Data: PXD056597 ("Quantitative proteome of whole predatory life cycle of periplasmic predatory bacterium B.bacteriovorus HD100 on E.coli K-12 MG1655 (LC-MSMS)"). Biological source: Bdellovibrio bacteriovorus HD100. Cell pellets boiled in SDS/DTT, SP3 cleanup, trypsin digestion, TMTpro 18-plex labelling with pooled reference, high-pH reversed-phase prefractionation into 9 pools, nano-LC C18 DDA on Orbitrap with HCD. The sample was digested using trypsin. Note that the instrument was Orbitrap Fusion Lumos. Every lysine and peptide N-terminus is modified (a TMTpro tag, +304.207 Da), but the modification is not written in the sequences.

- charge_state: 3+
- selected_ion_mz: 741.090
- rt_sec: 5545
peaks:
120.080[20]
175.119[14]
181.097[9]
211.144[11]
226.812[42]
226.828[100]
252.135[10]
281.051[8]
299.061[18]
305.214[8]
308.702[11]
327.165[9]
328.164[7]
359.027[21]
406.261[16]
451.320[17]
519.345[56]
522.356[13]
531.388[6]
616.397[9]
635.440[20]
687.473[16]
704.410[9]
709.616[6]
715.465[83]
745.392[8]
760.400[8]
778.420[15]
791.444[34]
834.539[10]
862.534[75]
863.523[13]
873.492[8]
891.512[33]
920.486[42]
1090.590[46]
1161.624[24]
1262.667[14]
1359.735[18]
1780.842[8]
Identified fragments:
  175.119 y1 +R
  704.410 y6
  791.444 y7 +S
  920.486 y8 +E
  1090.590 y10 +GL
  1161.624 y11 +A
  1262.667 y12 +T
  1359.735 y13 +P
  406.261 b1 +T
  519.345 b2 +L
  616.397 b3 +P
  715.465 b4 +V
  862.534 b5 +F
  745.392 y14-NH3++
  687.473 a4
  834.539 a5
  211.144 LP internal
  327.165 PTAG internal
  120.080 F immonium
  305.214 intact tag
Peptide: TLPVFPTAGLESAMLTIR (prob. 99%)
Chemical formula: C95[13C]7H170N22[15N]2O28S
Calculated monoisotopic mass: 2220.2513 Da
Cleavages seen: 12 of 17
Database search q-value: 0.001
Protein's organism: Bdellovibrio bacteriovorus
Measured neutral mass: 2220.248 Da